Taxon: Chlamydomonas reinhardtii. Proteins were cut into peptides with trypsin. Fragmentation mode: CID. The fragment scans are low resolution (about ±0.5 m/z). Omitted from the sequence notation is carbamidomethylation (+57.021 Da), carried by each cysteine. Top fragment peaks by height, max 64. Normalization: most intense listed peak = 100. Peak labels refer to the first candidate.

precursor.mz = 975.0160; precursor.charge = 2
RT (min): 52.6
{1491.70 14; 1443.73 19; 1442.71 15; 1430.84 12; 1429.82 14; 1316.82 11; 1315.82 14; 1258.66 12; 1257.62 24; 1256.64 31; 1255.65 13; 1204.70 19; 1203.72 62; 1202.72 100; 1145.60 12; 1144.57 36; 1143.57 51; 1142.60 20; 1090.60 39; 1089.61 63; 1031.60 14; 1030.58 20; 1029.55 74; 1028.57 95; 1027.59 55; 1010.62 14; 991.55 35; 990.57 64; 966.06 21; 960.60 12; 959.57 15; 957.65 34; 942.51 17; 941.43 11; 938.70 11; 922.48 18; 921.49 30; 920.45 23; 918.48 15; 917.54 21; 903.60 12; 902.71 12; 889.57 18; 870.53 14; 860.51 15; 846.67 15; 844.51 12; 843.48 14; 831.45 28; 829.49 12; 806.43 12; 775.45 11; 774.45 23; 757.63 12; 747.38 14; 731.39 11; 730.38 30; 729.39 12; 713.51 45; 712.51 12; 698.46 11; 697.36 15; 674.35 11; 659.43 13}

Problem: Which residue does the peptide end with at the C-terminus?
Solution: Lysine (K)

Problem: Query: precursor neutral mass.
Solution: Take the m/z, subtract 1.00728, multiply what remains by 2, and you get 1948.017 Da.

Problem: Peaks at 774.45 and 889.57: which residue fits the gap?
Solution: Subtraction gives 115.12, which matches the residue mass of aspartate (D) (115.03).

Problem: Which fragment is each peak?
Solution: 659.43 (y6), 774.45 (y7 +D), 889.57 (y8 +D), 990.57 (y9 +T), 1089.61 (y10 +V), 1202.72 (y11 +L), 1315.82 (y12 +I), 1429.82 (y13 +N), 846.67 (y15 2+ +FD), 747.38 (b7), 860.51 (b8 +L), 959.57 (b9 +V), 729.39 (b7-H2O), 730.38 (b7-NH3), 843.48 (b8-NH3), 942.51 (b9-NH3), 966.06 (p-H2O 2+), 731.39 (b7-NH3 isotope), 775.45 (y7 isotope), 991.55 (y9 isotope), 1090.60 (y10 isotope), 1203.72 (y11 isotope), 1316.82 (y12 isotope), 1430.84 (y13 isotope)

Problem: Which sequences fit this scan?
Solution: GSIFDNILVTDDLEAAKK - high

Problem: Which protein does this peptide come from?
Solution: Calreticulin (Q9STD3), residues 328 to 345.